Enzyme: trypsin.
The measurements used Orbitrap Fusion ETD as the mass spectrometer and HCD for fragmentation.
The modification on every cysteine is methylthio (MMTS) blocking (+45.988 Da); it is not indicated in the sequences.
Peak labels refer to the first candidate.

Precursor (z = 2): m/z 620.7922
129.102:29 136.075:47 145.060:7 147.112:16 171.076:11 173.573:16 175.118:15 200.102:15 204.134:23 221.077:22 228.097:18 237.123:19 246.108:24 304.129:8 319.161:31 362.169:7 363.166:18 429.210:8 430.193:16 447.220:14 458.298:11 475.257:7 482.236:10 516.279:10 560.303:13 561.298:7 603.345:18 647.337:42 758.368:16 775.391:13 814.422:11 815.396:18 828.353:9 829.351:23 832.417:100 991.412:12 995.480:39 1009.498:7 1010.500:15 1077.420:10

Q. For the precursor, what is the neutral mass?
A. Subtract 1.00728 from the m/z and multiply the result by 2: 1239.570 Da.

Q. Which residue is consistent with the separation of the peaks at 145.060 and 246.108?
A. Here the gap is 101.048, a match for threonine (T) with its residue mass of 101.048.

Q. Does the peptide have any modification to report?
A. No reportable modification.

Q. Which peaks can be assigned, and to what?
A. y1-H2O+ = 129.10 | imm(Y) = 136.08 | b2+ = 145.06 | y1+ = 147.11 | y2+ = 204.13 | b3-H2O+ = 228.10 | b3+ = 246.11 | y3+ = 319.16 | y4-H2O+ = 429.21 | y4-NH3+ = 430.19 | y4+ = 447.22 | y5+ = 560.30 | y6+ = 647.34 | y7-NH3+ = 758.37 | y7+ = 775.39 | y8-NH3+ = 815.40 | y8+ = 832.42 | y9+ = 995.48

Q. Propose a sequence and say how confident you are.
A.
- SGTYGQSLQDGK: firm, 99%

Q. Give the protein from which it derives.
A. Predicted gene 12888 (Gm12888, Q3UW77), residues 62 to 73 (other genes whose proteins hold it: 1).